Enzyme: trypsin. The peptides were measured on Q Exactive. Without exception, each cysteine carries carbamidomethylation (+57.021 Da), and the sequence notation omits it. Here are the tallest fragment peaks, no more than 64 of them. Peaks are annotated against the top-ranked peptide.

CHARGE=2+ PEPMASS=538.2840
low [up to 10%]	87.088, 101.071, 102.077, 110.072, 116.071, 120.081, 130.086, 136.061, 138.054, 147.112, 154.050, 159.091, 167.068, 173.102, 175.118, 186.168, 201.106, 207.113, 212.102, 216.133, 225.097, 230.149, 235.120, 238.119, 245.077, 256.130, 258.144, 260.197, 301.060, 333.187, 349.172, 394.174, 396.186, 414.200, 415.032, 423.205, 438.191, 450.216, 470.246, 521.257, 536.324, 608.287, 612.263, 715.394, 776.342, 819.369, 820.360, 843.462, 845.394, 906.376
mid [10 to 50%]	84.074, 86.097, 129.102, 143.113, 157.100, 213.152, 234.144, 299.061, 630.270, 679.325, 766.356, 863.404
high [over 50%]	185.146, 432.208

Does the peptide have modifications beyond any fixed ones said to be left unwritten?
No modifications to list.

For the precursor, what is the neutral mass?
It comes to 1074.553 Da, via (m/z − 1.00728) × 2.

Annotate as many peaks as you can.
147.112 [y1 +K]; 234.144 [y2 +S]; 349.172 [y3 +D]; 450.216 [y4 +T]; 521.257 [y5 +A]; 608.287 [y6 +S]; 679.325 [y7 +A]; 766.356 [y8 +S]; 863.404 [y9 +P]; 432.208 [y9++]; 129.102 [y1-H2O]; 130.086 [y1-NH3]; 216.133 [y2-H2O]; 845.394 [y9-H2O]; 423.205 [y9-H2O++]; 238.119 [internal-PSA-H2O]; 256.130 [internal-PSA]; 414.200 [internal-PSASA]; 86.097 [imm L/I]

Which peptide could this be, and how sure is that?
LVPSASATDSK [99%]

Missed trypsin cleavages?
Zero missed sites.

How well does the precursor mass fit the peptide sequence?
Theory gives m/z 538.2851; the error is then -2.1 ppm.